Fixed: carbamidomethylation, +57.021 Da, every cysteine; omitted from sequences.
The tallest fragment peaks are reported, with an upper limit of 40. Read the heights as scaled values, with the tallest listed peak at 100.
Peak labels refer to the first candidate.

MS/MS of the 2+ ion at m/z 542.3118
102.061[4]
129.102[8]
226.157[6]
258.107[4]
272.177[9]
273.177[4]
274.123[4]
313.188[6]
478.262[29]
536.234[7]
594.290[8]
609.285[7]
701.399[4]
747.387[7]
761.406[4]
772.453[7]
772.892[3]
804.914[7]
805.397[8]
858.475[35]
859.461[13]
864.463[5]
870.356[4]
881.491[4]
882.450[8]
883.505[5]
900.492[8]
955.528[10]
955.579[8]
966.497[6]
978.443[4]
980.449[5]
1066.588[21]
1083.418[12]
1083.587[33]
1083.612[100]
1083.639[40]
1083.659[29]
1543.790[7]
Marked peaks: y8 858.475, y9 955.528, y9^2 478.262, b2 226.157
Matches:
* KPPLSEGLSR, 90%
Modifications: none | Chemical formula: C47H82N14O15 | Precursor error: +0.6 ppm | Backbone bonds with an ion: 2 of 9 | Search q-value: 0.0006 | Protein match: Uncharacterized protein (D915_005989, A0A2H1C7M2) | Order not fixed by the main ion series: P3-R10

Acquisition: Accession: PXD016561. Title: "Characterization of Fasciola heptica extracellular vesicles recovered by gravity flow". In terms of species, the sample is from Fasciola hepatica. Proteolysis: trypsin.